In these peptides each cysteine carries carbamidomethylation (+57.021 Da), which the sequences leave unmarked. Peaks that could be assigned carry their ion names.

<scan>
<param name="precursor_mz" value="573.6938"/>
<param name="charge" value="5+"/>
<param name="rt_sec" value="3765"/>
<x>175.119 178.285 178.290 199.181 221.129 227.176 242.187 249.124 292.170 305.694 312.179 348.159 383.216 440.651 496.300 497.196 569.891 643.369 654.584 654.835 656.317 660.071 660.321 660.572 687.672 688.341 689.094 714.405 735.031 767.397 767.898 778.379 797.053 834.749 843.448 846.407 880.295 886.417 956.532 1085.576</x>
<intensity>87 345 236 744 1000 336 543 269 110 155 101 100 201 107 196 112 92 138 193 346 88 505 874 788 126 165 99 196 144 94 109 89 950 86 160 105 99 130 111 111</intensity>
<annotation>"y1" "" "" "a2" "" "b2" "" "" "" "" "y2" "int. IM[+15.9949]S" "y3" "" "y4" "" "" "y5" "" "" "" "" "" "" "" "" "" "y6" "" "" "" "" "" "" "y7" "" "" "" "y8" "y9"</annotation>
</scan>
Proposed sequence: LIGIM[+15.9949]SRTFGEAACQQELEAFLAHR
Estimated probability: 0.90
Theoretical neutral mass: 2863.4109 Da; Precursor mass error: +7.6 ppm; Intensity explained: 24%; Bond coverage: 10 of 24; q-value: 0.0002; Protein match: Adenosine deaminase (add, Q8X661); Residues: 136-160; Residues the ladder does not order: G3-Q16

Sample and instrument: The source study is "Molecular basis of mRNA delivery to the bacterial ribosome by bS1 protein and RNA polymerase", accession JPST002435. The sample analysed here came from Escherichia coli. Recorded for this sample: fraction: peptide SEC fraction 7. The enzyme used for digestion was trypsin. Spectra from Orbitrap Fusion Lumos, fragmentation method HCD.